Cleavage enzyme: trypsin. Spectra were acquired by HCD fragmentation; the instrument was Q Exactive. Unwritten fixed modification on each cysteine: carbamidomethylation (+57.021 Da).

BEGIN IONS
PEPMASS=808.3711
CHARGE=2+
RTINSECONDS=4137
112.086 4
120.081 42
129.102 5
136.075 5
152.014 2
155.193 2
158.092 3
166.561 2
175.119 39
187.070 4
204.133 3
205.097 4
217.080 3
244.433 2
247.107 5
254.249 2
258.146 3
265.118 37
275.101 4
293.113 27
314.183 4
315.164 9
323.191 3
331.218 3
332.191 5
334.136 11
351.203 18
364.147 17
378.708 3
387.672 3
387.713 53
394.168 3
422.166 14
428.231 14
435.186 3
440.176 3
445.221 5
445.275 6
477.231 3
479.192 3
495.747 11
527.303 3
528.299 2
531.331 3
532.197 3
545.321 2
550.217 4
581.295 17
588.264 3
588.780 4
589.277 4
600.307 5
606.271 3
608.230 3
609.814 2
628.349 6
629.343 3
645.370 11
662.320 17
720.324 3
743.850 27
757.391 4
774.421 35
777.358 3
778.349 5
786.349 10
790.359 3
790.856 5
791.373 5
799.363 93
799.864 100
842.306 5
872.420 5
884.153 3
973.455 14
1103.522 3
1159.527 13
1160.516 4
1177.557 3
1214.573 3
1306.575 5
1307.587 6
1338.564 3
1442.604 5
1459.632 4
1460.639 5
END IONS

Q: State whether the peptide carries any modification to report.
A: Negative.

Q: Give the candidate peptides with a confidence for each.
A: EYFGETDETVNRR
Probability: 99%

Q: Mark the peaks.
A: parent-NH3 2+ = 799.86; parent-H2O 2+ = 799.36; y6 2+ = 387.71; Imm-F = 120.08; y1 = 175.12; a2 = 265.12; y6 = 774.42; b2 = 293.11; y12 2+ = 743.85; y11 2+ = 662.32; b3-H2O = 422.17; y8-NH3 = 973.46; y3-NH3 = 428.23; y10-NH3 = 1159.53; FGE internal = 334.14; y5 = 645.37; y8 2+ = 495.75; TVN internal = 315.16; y11-NH3 iso1 = 1307.59; y5-NH3 = 628.35; y7-NH3 = 872.42; Imm-Y = 136.08; y7 2+ = 445.22; b7 = 842.31; y11-NH3 = 1306.58; y6-NH3 = 757.39; GE internal = 187.07; b2-H2O = 275.10; Imm-R-NH3 = 112.09; y10 2+ iso1 = 589.28; FG internal = 205.10; y10 2+ = 588.78; b4-H2O = 479.19; y4-NH3 = 527.30; TD internal = 217.08; y2 = 331.22; b3 = 440.18; y6-H2O 2+ = 378.71; FGET internal = 435.19; y1-NH3 = 158.09; b5-H2O = 608.23

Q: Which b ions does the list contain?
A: b2, b3 and b7.

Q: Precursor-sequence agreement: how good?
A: The mass error is +0.1 ppm, as the calculated m/z is 808.3710.

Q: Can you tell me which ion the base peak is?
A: m/z 799.864 represents parent-NH3 2+, namely the whole peptide after loss of ammonia.

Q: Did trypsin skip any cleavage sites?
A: No cut occurred after R12, so the count is 1.